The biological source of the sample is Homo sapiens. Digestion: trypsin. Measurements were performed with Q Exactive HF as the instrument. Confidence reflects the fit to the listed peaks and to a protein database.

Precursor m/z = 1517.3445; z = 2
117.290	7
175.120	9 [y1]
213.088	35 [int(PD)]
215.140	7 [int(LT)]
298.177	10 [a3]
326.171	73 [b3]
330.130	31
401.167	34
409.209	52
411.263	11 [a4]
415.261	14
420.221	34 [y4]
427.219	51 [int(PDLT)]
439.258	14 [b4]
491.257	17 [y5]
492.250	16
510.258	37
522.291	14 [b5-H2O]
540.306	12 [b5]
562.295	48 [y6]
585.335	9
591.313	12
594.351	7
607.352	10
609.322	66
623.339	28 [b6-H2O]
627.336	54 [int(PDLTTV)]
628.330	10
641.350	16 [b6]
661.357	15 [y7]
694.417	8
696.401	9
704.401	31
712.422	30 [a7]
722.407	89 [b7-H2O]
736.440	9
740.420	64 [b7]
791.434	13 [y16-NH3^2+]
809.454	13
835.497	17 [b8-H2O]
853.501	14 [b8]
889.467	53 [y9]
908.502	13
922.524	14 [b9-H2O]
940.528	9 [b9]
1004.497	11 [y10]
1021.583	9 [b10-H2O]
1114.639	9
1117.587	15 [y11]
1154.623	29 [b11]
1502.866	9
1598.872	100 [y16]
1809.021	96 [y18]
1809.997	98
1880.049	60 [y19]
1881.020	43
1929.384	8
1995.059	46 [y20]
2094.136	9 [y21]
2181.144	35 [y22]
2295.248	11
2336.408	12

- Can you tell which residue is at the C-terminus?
  Residue: arginine (R).

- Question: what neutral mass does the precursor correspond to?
  3032.674 Da; that is (m/z − 1.00728) times 2.

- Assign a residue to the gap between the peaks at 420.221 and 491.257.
  The gap amounts to 71.036; the matching residue is alanine (A) at residue mass 71.037.

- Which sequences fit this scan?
  LPDLTTVISVDAPLPGTLLLDEVVAAGSTR (confidence 99%)

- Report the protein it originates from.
  Medium-chain acyl-CoA ligase ACSF2, mitochondrial (ACSF2, Q96CM8), residues 210 to 239.